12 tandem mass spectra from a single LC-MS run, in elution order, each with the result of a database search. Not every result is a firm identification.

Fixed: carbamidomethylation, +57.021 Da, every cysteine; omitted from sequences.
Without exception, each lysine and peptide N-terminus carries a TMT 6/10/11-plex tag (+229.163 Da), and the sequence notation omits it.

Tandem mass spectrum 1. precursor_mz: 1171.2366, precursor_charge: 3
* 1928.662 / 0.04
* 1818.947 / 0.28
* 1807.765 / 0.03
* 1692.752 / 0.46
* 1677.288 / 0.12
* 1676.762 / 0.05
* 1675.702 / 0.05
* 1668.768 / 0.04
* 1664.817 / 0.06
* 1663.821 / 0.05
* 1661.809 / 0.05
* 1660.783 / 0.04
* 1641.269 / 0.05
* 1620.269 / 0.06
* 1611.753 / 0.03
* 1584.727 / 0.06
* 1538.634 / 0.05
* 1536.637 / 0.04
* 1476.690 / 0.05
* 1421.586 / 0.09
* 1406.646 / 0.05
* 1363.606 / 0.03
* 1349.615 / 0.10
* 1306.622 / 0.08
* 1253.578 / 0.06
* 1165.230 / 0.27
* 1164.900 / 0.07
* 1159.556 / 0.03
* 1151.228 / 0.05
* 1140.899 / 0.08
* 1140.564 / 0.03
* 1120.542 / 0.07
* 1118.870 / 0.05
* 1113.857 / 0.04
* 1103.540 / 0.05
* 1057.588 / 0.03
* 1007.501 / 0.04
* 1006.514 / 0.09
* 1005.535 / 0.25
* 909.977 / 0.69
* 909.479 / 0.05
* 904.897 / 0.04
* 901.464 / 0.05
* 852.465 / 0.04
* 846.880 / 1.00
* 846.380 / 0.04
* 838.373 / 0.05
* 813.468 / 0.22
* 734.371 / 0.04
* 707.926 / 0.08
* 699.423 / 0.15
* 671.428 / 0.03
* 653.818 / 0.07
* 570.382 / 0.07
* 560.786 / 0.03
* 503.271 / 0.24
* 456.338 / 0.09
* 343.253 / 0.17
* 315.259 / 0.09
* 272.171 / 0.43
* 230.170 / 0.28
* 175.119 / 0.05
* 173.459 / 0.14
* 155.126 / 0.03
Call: LLNENPFKCEDPCEGEN[Deamidated]KCSEPR as its M+1 isotope - 90%
Fragment assignments: y1 at 175.119 | y2 at 272.171 | y6 at 1005.535 | y6²⁺ at 503.271 | y7²⁺ at 560.786 | y9 at 1306.622 | y9²⁺ at 653.818 | y12 at 1692.752 | y12²⁺ at 846.880 | y13 at 1807.765 | y18²⁺ at 1349.615 | y19²⁺ at 1406.646 | y22²⁺ at 1584.727 | b1 at 343.253 | b2 at 456.338 | b3 at 570.382 | b4 at 699.423 | b5 at 813.468 | b7 at 1057.588 | b8²⁺ at 707.926 | b10²⁺ at 852.465 | b11 at 1818.947 | b11²⁺ at 909.977 | b17²⁺ at 1253.578 | b21²⁺ at 1620.269 | y7-NH3 at 1103.540 | y12-NH3²⁺ at 838.373 | b11-NH3²⁺ at 901.464 | b21-NH3²⁺ at 1611.753 | a1 at 315.259 | a4 at 671.428 | p-H2O³⁺ at 1164.900 | p-NH3³⁺ at 1165.230 | KCSE internal at 734.371 | intact tag at 230.170

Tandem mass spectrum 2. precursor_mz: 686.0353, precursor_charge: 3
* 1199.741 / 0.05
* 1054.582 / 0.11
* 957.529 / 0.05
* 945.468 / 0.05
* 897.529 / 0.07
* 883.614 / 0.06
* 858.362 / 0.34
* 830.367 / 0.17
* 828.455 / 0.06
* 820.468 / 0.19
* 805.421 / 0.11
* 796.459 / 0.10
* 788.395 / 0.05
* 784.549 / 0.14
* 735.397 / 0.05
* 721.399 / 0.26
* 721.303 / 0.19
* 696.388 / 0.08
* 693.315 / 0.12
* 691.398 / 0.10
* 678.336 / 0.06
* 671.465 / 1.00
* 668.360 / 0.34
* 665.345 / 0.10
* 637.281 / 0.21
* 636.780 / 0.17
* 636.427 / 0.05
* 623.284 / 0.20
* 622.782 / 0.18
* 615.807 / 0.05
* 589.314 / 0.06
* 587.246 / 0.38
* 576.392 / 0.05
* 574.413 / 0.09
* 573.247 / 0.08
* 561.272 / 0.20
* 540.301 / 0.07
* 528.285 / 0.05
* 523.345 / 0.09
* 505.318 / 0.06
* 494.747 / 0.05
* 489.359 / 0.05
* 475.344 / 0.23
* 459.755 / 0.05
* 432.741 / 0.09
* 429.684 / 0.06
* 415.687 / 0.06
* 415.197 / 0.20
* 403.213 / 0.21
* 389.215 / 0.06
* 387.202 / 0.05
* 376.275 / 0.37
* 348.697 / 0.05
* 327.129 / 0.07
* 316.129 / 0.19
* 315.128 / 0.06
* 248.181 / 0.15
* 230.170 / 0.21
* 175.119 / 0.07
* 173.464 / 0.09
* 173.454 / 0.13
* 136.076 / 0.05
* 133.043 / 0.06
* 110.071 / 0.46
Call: TDDCHPW[Dioxidation]VLPVVK - 90%
Fragment assignments: y1 at 376.275 | y2 at 475.344 | y3 at 574.413 | y4 at 671.465 | y5 at 784.549 | y6 at 883.614 | b3 at 561.272 | b4 at 721.303 | b5 at 858.362 | b5²⁺ at 429.684 | b7²⁺ at 587.246 | b8²⁺ at 636.780 | b9²⁺ at 693.315 | a5 at 830.367 | PW[Dioxidation] internal at 316.129 | PW[Dioxidation]V internal at 415.197 | PW[Dioxidation]VL internal at 528.285 | immonium H at 110.071 | immonium C(cam) at 133.043 | intact tag at 230.170 | b8²⁺ M+1 at 637.281

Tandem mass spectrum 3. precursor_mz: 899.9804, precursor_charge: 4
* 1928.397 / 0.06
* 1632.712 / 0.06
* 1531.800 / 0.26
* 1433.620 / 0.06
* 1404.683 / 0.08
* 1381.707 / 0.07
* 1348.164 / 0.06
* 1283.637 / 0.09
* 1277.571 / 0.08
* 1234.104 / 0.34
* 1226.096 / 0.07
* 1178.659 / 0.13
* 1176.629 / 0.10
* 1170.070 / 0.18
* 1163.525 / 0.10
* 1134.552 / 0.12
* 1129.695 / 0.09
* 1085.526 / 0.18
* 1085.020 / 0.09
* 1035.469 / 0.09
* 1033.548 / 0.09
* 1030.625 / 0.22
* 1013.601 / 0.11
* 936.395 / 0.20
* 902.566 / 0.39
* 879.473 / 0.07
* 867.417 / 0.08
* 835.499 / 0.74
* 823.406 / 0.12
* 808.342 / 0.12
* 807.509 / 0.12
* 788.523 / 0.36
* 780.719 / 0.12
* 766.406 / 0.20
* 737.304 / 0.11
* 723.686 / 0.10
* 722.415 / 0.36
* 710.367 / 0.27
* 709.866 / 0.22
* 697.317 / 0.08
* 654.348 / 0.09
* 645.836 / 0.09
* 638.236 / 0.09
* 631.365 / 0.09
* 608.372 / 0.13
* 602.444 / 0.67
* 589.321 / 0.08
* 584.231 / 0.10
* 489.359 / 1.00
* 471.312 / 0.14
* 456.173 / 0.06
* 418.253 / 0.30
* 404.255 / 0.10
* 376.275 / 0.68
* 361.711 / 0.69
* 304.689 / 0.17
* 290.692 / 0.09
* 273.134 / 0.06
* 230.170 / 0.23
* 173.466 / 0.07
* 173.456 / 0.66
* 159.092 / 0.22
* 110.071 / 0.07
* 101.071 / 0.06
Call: QLHNIPEN[Deamidated]NQIPQHCDVAQVQNWLLK as its M+1 isotope - 75%; else QLHNIPENN[Deamidated]QIPQHCDVAQVQNWLLK as its M+1 isotope - 15%
Fragment assignments (top candidate): y1 at 376.275 | y2 at 489.359 | y3 at 602.444 | y4 at 788.523 | y5 at 902.566 | y6 at 1030.625 | y7 at 1129.695 | b2 at 471.312 | b3 at 608.372 | b3²⁺ at 304.689 | b4 at 722.415 | b4²⁺ at 361.711 | b5 at 835.499 | b5²⁺ at 418.253 | b8 at 1176.629 | b9²⁺ at 645.836 | b10²⁺ at 709.866 | b11 at 1531.800 | b11²⁺ at 766.406 | b16²⁺ at 1085.020 | b16³⁺ at 723.686 | b17²⁺ at 1134.552 | b18²⁺ at 1170.070 | b19²⁺ at 1234.104 | b20²⁺ at 1283.637 | b22²⁺ at 1404.683 | y6-NH3 at 1013.601 | a5 at 807.509 | PEN[Deamidated]N internal at 456.173 | PEN[Deamidated]NQ internal at 584.231 | PQHCD internal at 638.236 | PEN[Deamidated]NQI internal at 697.317 | PQHCDV internal at 737.304 | immonium Q at 101.071 | immonium H at 110.071 | immonium W at 159.092 | intact tag at 230.170 | b10²⁺ M+1 at 710.367 | b16²⁺ M+1 at 1085.526

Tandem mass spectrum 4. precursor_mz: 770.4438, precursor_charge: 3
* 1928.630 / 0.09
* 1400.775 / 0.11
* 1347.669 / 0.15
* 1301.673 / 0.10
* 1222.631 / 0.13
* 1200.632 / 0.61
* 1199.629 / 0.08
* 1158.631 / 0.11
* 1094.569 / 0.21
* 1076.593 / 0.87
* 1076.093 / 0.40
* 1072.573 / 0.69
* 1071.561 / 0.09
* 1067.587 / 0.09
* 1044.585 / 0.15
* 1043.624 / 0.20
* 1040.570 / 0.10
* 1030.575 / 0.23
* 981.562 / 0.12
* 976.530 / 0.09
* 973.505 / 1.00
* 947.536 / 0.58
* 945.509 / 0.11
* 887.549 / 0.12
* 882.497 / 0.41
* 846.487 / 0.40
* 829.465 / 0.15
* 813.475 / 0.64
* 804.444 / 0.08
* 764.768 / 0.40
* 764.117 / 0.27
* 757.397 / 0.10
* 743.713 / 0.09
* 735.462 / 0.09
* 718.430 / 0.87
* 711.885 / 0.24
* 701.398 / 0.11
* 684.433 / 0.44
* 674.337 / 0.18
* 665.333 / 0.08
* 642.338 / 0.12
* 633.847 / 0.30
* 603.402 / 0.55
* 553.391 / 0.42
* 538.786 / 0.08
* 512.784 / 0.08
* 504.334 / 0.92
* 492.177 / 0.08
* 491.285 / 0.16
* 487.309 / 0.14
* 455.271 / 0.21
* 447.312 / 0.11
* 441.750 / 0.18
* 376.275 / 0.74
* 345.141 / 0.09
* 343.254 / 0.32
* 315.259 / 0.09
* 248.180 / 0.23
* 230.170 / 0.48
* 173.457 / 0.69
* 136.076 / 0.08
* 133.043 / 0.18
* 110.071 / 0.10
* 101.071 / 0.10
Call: no confident match

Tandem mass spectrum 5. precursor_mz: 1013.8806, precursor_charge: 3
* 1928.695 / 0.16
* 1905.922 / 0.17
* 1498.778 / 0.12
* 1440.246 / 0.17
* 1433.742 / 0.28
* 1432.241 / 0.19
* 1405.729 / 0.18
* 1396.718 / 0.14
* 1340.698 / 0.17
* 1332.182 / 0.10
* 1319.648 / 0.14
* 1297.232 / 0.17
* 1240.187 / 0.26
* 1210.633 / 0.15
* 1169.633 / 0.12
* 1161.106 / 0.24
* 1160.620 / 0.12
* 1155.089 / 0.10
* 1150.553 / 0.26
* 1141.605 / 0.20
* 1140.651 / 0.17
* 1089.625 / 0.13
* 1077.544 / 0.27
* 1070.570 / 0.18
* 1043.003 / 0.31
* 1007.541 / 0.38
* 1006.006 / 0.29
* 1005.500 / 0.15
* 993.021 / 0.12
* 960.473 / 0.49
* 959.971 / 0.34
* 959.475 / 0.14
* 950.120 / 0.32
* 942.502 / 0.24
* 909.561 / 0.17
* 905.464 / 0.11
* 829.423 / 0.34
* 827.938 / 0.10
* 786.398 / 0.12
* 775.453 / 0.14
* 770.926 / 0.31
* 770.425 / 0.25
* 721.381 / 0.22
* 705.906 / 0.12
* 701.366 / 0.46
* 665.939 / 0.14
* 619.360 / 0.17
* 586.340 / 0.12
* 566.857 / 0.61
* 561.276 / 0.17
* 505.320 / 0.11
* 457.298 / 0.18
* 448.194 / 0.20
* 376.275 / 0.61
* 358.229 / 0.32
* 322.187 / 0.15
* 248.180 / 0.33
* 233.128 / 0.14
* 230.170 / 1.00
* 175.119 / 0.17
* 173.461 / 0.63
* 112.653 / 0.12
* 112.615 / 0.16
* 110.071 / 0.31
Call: QVEDQIQALQDEYDKGVNEK as its M+3 isotope - 98%
Fragment assignments: y1 at 376.275 | y2 at 505.320 | y3 at 619.360 | y5 at 775.453 | y6²⁺ at 566.857 | y8²⁺ at 705.906 | y9²⁺ at 770.425 | y10²⁺ at 827.938 | b1 at 358.229 | b2 at 457.298 | b3 at 586.340 | b4 at 701.366 | b5 at 829.423 | b6 at 942.502 | b7 at 1070.570 | b8 at 1141.605 | intact tag at 230.170 | y9²⁺ M+1 at 770.926

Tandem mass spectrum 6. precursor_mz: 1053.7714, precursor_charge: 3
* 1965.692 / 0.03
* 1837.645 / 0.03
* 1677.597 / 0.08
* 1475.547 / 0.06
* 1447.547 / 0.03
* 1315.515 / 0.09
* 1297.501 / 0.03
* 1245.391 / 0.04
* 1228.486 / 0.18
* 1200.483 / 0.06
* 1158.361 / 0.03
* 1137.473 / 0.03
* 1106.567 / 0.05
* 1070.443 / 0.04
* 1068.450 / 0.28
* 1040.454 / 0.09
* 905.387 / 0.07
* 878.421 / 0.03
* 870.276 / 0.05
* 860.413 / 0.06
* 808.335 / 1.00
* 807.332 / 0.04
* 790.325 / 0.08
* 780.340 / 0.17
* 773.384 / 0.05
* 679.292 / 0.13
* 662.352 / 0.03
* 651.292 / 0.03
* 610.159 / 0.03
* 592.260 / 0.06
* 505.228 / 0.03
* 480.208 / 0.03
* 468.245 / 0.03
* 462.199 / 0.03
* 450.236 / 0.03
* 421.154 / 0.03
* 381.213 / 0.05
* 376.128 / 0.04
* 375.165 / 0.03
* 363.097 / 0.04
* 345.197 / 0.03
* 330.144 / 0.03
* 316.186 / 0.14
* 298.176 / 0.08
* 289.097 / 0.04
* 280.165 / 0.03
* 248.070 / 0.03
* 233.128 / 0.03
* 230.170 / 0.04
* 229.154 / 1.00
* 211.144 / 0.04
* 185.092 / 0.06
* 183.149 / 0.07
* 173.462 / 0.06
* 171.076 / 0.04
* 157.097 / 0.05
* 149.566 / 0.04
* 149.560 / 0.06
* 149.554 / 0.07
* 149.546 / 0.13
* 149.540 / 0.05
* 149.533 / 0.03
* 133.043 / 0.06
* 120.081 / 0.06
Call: DCSSEPYCSCSDCQSPLSTSGFTSPI as its M+1 isotope - 99%
Fragment assignments: y2 at 229.154 | y3 at 316.186 | y11 at 1106.567 | b1 at 345.197 | b2 at 505.228 | b3 at 592.260 | b4 at 679.292 | b5 at 808.335 | b6 at 905.387 | b7 at 1068.450 | b8 at 1228.486 | b9 at 1315.515 | b10 at 1475.547 | b12 at 1677.597 | b13 at 1837.645 | b14 at 1965.692 | y2-H2O at 211.144 | y3-H2O at 298.176 | y9-H2O at 878.421 | b5-H2O at 790.325 | b9-H2O at 1297.501 | a5 at 780.340 | a7 at 1040.454 | a8 at 1200.483 | a10 at 1447.547 | SP-CO internal at 157.097 | SP internal at 185.092 | CS internal at 248.070 | CQ internal at 289.097 | CSD internal at 363.097 | CQS internal at 376.128 | PYC internal at 421.154 | immonium F at 120.081 | immonium C(cam) at 133.043 | intact tag at 230.170

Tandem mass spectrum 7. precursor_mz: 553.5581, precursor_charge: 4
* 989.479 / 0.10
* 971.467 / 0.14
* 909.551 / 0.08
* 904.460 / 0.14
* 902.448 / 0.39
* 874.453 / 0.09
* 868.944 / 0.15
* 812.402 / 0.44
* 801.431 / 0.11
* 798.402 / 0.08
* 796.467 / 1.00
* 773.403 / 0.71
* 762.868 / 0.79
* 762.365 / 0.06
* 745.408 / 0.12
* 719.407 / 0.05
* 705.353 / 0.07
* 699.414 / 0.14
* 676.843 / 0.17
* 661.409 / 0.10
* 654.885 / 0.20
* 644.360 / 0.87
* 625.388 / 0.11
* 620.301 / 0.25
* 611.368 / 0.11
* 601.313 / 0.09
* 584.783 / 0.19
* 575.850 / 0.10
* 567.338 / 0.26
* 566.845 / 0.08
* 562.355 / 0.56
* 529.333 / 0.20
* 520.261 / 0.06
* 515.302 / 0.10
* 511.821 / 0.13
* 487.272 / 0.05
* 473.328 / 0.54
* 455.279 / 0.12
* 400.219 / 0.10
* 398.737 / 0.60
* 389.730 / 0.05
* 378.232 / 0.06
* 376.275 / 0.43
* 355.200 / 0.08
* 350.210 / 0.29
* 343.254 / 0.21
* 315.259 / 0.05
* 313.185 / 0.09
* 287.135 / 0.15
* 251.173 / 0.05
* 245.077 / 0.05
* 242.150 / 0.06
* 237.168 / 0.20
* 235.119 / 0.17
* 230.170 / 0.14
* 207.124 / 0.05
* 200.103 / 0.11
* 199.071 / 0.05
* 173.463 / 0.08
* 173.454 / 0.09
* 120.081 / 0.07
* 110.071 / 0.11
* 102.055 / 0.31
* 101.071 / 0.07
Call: LWDEESAQLLPHWK as its M+1 isotope - 99%
Fragment assignments: y1 at 376.275 | y2 at 562.355 | y3 at 699.414 | y3²⁺ at 350.210 | y4 at 796.467 | y4²⁺ at 398.737 | y5 at 909.551 | y5²⁺ at 455.279 | y6²⁺ at 511.821 | y7²⁺ at 575.850 | y8²⁺ at 611.368 | y9²⁺ at 654.885 | y10²⁺ at 719.407 | b1 at 343.254 | b2 at 529.333 | b3 at 644.360 | b4 at 773.403 | b5 at 902.448 | b6 at 989.479 | y7-NH3²⁺ at 567.338 | b6-H2O at 971.467 | a1 at 315.259 | a4 at 745.408 | a5 at 874.453 | AQ internal at 200.103 | PH-CO internal at 207.124 | PH internal at 235.119 | QL internal at 242.150 | DE internal at 245.077 | SAQ internal at 287.135 | AQL internal at 313.185 | SAQL internal at 400.219 | immonium Q at 101.071 | immonium E at 102.055 | immonium H at 110.071 | intact tag at 230.170

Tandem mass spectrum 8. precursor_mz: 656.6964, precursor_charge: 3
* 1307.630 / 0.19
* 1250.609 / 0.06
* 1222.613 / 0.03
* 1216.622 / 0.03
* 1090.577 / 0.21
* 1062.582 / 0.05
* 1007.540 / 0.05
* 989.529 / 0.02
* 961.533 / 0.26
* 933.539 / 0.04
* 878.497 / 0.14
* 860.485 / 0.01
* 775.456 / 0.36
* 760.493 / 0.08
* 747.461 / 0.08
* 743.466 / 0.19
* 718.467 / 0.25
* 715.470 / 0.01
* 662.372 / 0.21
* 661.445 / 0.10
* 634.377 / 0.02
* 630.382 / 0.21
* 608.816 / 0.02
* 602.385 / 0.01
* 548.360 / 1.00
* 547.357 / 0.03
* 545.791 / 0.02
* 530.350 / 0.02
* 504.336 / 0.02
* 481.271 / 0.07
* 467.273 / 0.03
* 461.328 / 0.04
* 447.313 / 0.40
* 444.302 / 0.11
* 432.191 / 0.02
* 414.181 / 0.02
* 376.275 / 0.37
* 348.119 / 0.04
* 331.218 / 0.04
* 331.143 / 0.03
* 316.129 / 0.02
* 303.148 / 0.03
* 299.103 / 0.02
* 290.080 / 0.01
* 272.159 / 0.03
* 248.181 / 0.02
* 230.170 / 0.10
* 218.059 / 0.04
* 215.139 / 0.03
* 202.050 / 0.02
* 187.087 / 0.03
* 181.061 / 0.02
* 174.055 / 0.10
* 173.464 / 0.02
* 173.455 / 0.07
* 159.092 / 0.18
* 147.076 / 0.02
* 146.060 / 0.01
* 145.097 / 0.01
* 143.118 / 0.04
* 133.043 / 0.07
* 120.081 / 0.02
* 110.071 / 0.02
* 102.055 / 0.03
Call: TLW[Dioxidation]IWECGITAK - 60%; else TLWIW[Dioxidation]ECGITAK - 30%
Positional isomers that this scan does not fully resolve.
Fragment assignments (top candidate): y1 at 376.275 | y2 at 447.313 | y3 at 548.360 | y4 at 661.445 | y5 at 718.467 | y6 at 878.497 | y7 at 1007.540 | b1 at 331.218 | b2 at 444.302 | b3 at 662.372 | b4 at 775.456 | b5 at 961.533 | b6 at 1090.577 | b7 at 1250.609 | b8 at 1307.630 | y3-H2O at 530.350 | y6-H2O at 860.485 | y7-H2O at 989.529 | a3 at 634.377 | a4 at 747.461 | a5 at 933.539 | a6 at 1062.582 | a7 at 1222.613 | IT internal at 215.139 | CG internal at 218.059 | GIT internal at 272.159 | EC internal at 290.080 | WE internal at 316.129 | CGI internal at 331.143 | CGIT internal at 432.191 | immonium E at 102.055 | immonium C(cam) at 133.043 | immonium W at 159.092 | intact tag at 230.170

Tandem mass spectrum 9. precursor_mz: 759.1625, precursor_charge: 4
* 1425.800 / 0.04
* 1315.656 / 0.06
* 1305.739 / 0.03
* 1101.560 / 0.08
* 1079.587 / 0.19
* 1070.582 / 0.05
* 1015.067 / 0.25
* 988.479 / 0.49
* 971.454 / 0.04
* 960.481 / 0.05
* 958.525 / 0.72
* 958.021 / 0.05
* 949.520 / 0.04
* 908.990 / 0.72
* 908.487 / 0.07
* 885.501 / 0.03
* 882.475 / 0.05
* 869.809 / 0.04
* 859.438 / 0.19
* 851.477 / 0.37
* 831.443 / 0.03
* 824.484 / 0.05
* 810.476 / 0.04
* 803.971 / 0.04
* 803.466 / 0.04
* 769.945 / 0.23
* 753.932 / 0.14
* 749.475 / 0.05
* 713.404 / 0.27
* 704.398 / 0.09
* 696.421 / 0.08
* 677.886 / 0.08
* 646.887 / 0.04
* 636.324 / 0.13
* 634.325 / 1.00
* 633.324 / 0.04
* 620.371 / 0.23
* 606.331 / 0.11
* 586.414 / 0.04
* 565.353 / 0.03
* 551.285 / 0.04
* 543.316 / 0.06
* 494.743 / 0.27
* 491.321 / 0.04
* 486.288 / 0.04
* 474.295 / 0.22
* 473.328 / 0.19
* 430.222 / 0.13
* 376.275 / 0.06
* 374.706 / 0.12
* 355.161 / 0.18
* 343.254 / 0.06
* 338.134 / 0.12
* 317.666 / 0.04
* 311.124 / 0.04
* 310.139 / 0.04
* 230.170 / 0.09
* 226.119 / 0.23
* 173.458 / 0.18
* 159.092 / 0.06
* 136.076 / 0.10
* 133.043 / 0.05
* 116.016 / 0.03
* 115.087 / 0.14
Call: LMCP[Oxidation]QEIVDYIADKKDVYE as its M+1 isotope - 90%
Fragment assignments: y2 at 311.124 | y5 at 882.475 | y6²⁺ at 620.371 | y7²⁺ at 677.886 | y8 at 1425.800 | y8²⁺ at 713.404 | y9²⁺ at 769.945 | y10²⁺ at 851.477 | y11²⁺ at 908.990 | y11³⁺ at 606.331 | y12²⁺ at 958.525 | y13²⁺ at 1015.067 | y14²⁺ at 1079.587 | b1 at 343.254 | b2 at 474.295 | b3 at 634.325 | y8-H2O²⁺ at 704.398 | y12-H2O²⁺ at 949.520 | y14-H2O²⁺ at 1070.582 | immonium C(cam) at 133.043 | immonium Y at 136.076 | intact tag at 230.170

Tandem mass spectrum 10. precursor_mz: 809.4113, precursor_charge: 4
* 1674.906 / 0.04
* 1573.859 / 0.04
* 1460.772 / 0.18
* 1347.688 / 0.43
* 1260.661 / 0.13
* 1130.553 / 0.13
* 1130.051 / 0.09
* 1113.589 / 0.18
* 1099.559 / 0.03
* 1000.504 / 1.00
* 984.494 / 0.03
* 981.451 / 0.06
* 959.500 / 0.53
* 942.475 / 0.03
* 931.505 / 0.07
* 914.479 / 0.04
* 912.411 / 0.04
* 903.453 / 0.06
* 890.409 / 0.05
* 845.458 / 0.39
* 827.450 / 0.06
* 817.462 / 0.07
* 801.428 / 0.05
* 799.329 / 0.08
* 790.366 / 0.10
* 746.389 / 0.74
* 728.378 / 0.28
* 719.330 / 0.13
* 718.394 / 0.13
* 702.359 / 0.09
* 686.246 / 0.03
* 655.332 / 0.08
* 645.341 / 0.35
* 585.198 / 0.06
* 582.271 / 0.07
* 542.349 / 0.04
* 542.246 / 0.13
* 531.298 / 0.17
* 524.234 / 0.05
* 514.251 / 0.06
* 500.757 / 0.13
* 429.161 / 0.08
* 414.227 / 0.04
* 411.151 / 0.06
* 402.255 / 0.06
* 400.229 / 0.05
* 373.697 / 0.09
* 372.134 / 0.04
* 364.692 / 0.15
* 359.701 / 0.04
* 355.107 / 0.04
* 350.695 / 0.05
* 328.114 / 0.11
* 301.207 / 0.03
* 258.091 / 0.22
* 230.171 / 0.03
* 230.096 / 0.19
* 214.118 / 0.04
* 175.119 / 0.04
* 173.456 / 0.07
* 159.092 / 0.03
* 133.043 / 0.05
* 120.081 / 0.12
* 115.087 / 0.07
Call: ATENTVNP[Oxidation]CPDDTLISFLPLAHMFER as its M+1 isotope - 45%; else ATENTVNPCP[Oxidation]DDTLISFLPLAHMFER as its M+1 isotope - 45%
Positional isomers that this scan does not fully resolve.
Fragment assignments (top candidate): y1 at 175.119 | y4 at 582.271 | y5 at 719.330 | y6 at 790.366 | y7 at 903.453 | y8 at 1000.504 | y8²⁺ at 500.757 | y9 at 1113.589 | y10 at 1260.661 | y11 at 1347.688 | y12 at 1460.772 | y13 at 1573.859 | y14 at 1674.906 | b1 at 301.207 | b2 at 402.255 | b3 at 531.298 | b4 at 645.341 | b5 at 746.389 | b6 at 845.458 | b7 at 959.500 | b5-H2O at 728.378 | b6-H2O at 827.450 | b7-NH3 at 942.475 | a5 at 718.394 | a6 at 817.462 | a7 at 931.505 | VN internal at 214.118 | CP-CO internal at 230.096 | CP internal at 258.091 | PDD internal at 328.114 | PDDT internal at 429.161 | PDDTL internal at 542.246 | PDDTLI internal at 655.332 | immonium F at 120.081 | immonium C(cam) at 133.043 | intact tag at 230.171

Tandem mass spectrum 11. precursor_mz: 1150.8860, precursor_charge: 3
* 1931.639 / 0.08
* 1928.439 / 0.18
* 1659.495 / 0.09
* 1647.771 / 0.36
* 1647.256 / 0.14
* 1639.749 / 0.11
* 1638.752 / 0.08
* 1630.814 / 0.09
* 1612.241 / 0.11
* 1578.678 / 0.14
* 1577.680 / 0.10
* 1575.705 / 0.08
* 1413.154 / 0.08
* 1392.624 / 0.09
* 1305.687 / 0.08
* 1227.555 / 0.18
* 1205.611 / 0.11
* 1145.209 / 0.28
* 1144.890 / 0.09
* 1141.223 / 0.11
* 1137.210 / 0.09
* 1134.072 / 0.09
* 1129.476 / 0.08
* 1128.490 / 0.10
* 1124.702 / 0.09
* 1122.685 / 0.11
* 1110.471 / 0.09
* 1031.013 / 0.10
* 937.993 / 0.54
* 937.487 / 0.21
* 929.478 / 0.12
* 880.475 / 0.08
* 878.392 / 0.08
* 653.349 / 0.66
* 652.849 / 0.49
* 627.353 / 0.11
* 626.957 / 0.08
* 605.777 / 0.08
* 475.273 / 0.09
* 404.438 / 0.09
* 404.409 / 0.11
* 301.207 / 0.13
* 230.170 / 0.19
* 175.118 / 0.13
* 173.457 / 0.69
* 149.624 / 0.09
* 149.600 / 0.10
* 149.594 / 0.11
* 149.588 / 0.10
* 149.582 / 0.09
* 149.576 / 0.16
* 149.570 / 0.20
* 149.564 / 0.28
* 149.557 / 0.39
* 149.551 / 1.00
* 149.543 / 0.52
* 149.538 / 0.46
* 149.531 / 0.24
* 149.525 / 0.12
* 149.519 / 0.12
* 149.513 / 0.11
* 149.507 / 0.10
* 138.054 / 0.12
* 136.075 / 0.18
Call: ASSENCYSVYADQVN[Deamidated]IDYLMNRPQNLR - 35%; else ASSENCYSVYADQVNIDYLMNRPQNLR as its M+1 isotope - 25%; else ASSENCYSVYADQVNIDYLMN[Deamidated]RPQNLR - 5%; else other - 35%
Fragment assignments (top candidate): y1 at 175.118 | y5 at 627.353 | y10²⁺ at 652.849 | y15²⁺ at 937.993 | y17²⁺ at 1031.013 | y20²⁺ at 1205.611 | y26²⁺ at 1575.705 | b1 at 301.207 | b3 at 475.273 | b6 at 878.392 | b8 at 1128.490 | b9 at 1227.555 | b26²⁺ at 1638.752 | y7-NH3 at 880.475 | y13-NH3 at 1630.814 | y15-NH3²⁺ at 929.478 | b8-H2O at 1110.471 | p-H2O³⁺ at 1144.890 | p-NH3³⁺ at 1145.209 | immonium Y at 136.075 | intact tag at 230.170 | y10²⁺ M+1 at 653.349

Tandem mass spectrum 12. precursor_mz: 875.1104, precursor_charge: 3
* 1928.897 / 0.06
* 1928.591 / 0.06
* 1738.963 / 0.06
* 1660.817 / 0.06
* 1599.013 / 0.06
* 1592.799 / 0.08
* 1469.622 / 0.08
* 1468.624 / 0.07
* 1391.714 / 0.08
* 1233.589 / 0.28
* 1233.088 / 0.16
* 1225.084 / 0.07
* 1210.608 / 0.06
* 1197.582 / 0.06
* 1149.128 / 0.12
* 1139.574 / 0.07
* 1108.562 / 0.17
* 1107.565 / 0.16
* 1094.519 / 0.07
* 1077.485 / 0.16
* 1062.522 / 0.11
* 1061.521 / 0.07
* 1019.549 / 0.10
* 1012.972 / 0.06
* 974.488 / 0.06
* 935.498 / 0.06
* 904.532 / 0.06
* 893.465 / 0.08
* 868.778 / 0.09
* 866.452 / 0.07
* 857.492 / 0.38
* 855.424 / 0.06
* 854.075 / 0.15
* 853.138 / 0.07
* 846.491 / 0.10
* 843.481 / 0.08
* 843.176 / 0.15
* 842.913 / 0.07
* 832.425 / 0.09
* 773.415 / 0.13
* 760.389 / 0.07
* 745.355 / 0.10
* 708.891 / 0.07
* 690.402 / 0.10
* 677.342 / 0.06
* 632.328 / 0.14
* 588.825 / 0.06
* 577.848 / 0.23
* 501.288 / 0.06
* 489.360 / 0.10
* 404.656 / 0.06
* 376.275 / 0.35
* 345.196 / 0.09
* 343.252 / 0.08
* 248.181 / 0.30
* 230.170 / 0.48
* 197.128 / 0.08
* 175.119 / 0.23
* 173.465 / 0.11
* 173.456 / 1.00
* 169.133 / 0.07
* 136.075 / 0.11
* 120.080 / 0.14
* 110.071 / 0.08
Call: DGVMQAMDEFDKSQFLFR as its M+1 isotope - 99%
Fragment assignments: y1 at 175.119 | y7²⁺ at 577.848 | y9²⁺ at 708.891 | y10²⁺ at 773.415 | y15²⁺ at 1061.521 | y17²⁺ at 1139.574 | b1 at 345.196 | b3 at 501.288 | b4 at 632.328 | b5 at 760.389 | b8 at 1077.485 | b11 at 1468.624 | b15²⁺ at 1094.519 | p-H2O³⁺ at 868.778 | immonium F at 120.080 | intact tag at 230.170 | b11 M+1 at 1469.622

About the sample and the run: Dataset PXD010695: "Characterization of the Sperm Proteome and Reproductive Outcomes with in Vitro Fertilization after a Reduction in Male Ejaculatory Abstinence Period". The analysed material came from Homo sapiens. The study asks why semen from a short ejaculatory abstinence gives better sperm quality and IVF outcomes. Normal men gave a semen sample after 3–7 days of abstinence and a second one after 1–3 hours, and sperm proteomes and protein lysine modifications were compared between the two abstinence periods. Conditions of this sample: material: sperm from semen; clinical group: normal. Peptides were produced with trypsin as the protease. Instrument = Orbitrap Fusion; fragmentation = HCD.